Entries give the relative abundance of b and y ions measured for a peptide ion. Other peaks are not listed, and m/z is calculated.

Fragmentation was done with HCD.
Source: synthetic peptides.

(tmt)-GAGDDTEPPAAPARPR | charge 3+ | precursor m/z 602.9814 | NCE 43
175.1190|11 = y1
272.1717|20 = y2
287.1917|12 = b1
298.6850|24 = y5^2
334.2036|13 = y6^2
358.2288|17 = b2
369.7221|6 = y7^2
415.2502|13 = b3
418.2485|100 = y8^2
428.2728|2 = y3
466.7749|73 = y9^2
499.3099|2 = y4
530.2772|41 = b4
581.8200|3 = y11^2
596.3627|23 = y5
639.3335|2 = y12^2
645.3041|68 = b5
667.3998|8 = y6
738.4370|10 = y7
746.3518|24 = b6
835.4897|23 = y8
875.3944|31 = b7
932.5425|10 = y9

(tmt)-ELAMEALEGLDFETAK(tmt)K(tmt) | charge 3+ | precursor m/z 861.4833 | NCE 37
359.2128|66 = b1
367.2704|5 = y2^2
376.2757|41 = y1
402.7890|10 = y3^2
453.3128|38 = y4^2
472.2969|49 = b2
517.8342|13 = y5^2
543.3340|68 = b3
591.3683|100 = y6^2
648.8818|18 = y7^2
674.3745|40 = b4
705.4238|8 = y8^2
733.5336|19 = y2
733.9346|39 = y9^2
798.4559|19 = y10^2
803.4171|71 = b5
804.5707|20 = y3
854.9979|14 = y11^2
874.4542|87 = b6
890.5165|19 = y12^2
905.6184|30 = y4
955.0378|10 = y13^2
987.5382|35 = b7
1020.5580|11 = y14^2
1034.6610|17 = y5
1056.0765|12 = y15^2
1104.0872|9 = b16^2
1112.6187|9 = y16^2
1116.5808|27 = b8
1173.6023|17 = b9
1181.7294|16 = y6
1286.6864|6 = b10
1296.7563|20 = y7
1401.7133|19 = b11
1409.8405|4 = y8
1466.8619|15 = y9
1548.7817|2 = b12
1595.9045|7 = y10
1677.8243|3 = b13
1708.9885|3 = y11

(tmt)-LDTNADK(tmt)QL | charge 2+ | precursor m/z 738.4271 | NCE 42
260.1605|1 = y2
343.2543|40 = b1
458.2812|100 = b2
559.3289|16 = b3
608.8505|10 = b7^2
617.4184|62 = y3
672.8798|8 = b8^2
673.3718|33 = b4
732.4453|15 = y4
744.4089|13 = b5
803.4824|9 = y5
859.4359|60 = b6
917.5254|6 = y6
1018.5731|12 = y7
1133.6000|11 = y8

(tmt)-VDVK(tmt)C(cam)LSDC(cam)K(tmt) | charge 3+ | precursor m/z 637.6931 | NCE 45
329.2386|24 = b1
376.2757|18 = y1
444.2656|100 = b2
450.7996|7 = b4^2
530.8149|8 = b5^2
536.3064|59 = y2
543.3340|20 = b3
587.3569|3 = b6^2
630.8729|2 = b7^2
651.3333|12 = y3
684.8726|3 = y7^2
688.3864|11 = b8^2
734.4068|7 = y8^2
738.3654|24 = y4
791.9203|4 = y9^2
851.4494|11 = y5
900.5919|2 = b4
1011.4800|15 = y6
1060.6226|1 = b5
1375.7655|1 = b8
1582.8334|2 = y9

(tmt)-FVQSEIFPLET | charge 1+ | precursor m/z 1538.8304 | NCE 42
377.2386|100 = b1
476.3070|60 = b2
604.3656|71 = b3
691.3976|60 = b4
820.4402|75 = b5
933.5243|9 = b6
1080.5928|1 = b7

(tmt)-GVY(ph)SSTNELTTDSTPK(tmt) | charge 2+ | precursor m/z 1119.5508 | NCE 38
287.1917|14 = b1
376.2757|13 = y1
386.2601|21 = b2
473.3285|100 = y2
574.3762|8 = y3
629.2897|10 = b3
661.4082|28 = y4
716.3218|6 = b4
776.4351|5 = y5
803.3538|4 = b5
877.4828|5 = y6
904.4015|2 = b6
978.5305|7 = y7
1018.4444|6 = b7
1091.6146|3 = y8
1147.4871|10 = b8
1220.6571|2 = y9
1260.5710|6 = b9
1334.7001|1 = y10
1522.7798|1 = y12
1577.6934|5 = b12
1609.8118|1 = y13

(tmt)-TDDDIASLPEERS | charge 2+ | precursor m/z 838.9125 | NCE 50
262.1510|18 = y2
331.2179|19 = b1
391.1936|16 = y3
446.2448|19 = b2
561.2718|24 = b3
617.2889|6 = y5
676.2987|100 = b4
730.3730|2 = y6
789.3828|15 = b5
860.4199|9 = b6
947.4519|3 = b7
1001.5262|3 = y9

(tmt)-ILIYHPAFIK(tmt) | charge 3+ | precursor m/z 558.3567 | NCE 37
318.7177|1 = y3^2
343.2543|19 = b1
376.2757|54 = y1
402.7627|16 = y5^2
435.2760|19 = b5^2
456.3383|40 = b2
471.2921|2 = y6^2
483.8023|5 = b6^2
489.3598|42 = y2
519.3209|7 = b7^2
569.4224|90 = b3
592.8551|3 = b8^2
636.4282|69 = y3
649.3972|1 = b9^2
707.4653|43 = y4
732.4857|100 = b4
804.5181|56 = y5
869.5446|19 = b5
941.5770|1 = y6

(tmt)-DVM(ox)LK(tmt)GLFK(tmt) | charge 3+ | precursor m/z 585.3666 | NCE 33
345.1971|100 = b1
376.2757|53 = y1
444.2656|50 = b2
523.3442|78 = y2
525.8574|64 = y5^2
531.3251|67 = b5^2
559.8358|47 = b6^2
582.3995|64 = y6^2
591.3010|14 = b3
616.3779|53 = b7^2
636.4282|17 = y3
655.9172|50 = y7^2
689.9120|42 = b8^2
693.4497|92 = y4
704.3850|17 = b4
705.4514|64 = y8^2

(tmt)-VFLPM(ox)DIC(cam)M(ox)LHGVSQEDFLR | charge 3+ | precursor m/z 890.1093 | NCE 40
175.1190|32 = y1
288.2030|4 = y2
329.2386|38 = b1
435.2714|41 = y3
476.3070|65 = b2
550.2984|10 = y4
589.3911|100 = b3
594.2938|12 = y10^2
679.3409|4 = y5
686.4438|3 = b4
807.3995|4 = y6
833.4792|4 = b5
894.4316|26 = y7
948.5062|18 = b6
993.5000|12 = y8
1050.5215|66 = y9
1061.5903|3 = b7
1170.5447|4 = y19^2
1187.5803|30 = y10
1300.6644|11 = y11

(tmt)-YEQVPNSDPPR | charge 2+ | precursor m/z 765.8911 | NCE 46
175.1190|90 = y1
272.1717|20 = y2
369.2245|100 = y3
393.2336|22 = b1
522.2761|53 = b2
650.3347|58 = b3
749.4031|9 = b4

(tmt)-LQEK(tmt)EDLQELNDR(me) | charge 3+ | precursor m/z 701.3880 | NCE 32
189.1346|59 = y1
304.1616|5 = y2
343.2543|13 = b1
418.2045|2 = y3
471.3128|5 = b2
479.3103|5 = b4^2
531.2885|10 = y4
543.8316|12 = b5^2
600.3555|6 = b3
601.3451|100 = b6^2
657.8871|13 = b7^2
660.3311|5 = y5
721.9164|18 = b8^2
751.9042|8 = y10^2
786.4377|22 = b9^2
788.3897|4 = y6
816.4255|4 = y11^2
842.9797|6 = b10^2
880.4548|9 = y12^2
900.0012|4 = b11^2
901.4738|21 = y7
957.5146|30 = b12^2
1016.5007|3 = y8
1145.5433|1 = y9

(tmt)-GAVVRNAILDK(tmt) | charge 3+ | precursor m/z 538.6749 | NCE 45
287.1917|19 = b1
356.7370|17 = b5^2
358.2288|44 = b2
359.2390|8 = y4^2
376.2757|100 = y1
413.7585|12 = b6^2
449.2770|14 = b7^2
457.2972|97 = b3
491.3027|42 = y2
505.8191|11 = b8^2
556.3656|31 = b4
562.3611|10 = b9^2
604.3867|53 = y3
619.8746|30 = b10^2
717.4708|17 = y4
788.5079|10 = y5
902.5508|9 = y6

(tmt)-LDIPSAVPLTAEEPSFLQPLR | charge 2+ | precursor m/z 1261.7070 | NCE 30
175.1190|3 = y1
343.2543|11 = b1
385.2558|7 = y3
458.2812|92 = b2
513.3143|3 = y4
571.3653|100 = b3
626.3984|2 = y5
668.4180|5 = b4
755.4501|7 = b5
773.4669|1 = y6
826.4872|31 = b6
925.5556|90 = b7
957.5516|30 = y8
976.5280|6 = y18^2
1086.5942|12 = y9
1135.6924|5 = b9
1215.6368|5 = y10
1236.7401|3 = b10
1286.6740|7 = y11
1307.7772|3 = b11
1387.7216|7 = y12
1436.8198|7 = b12
1500.8057|3 = y13
1565.8624|14 = b13
1597.8584|87 = y14
1696.9269|10 = y15
1767.9640|4 = y16
1854.9960|3 = y17
1952.0487|56 = y18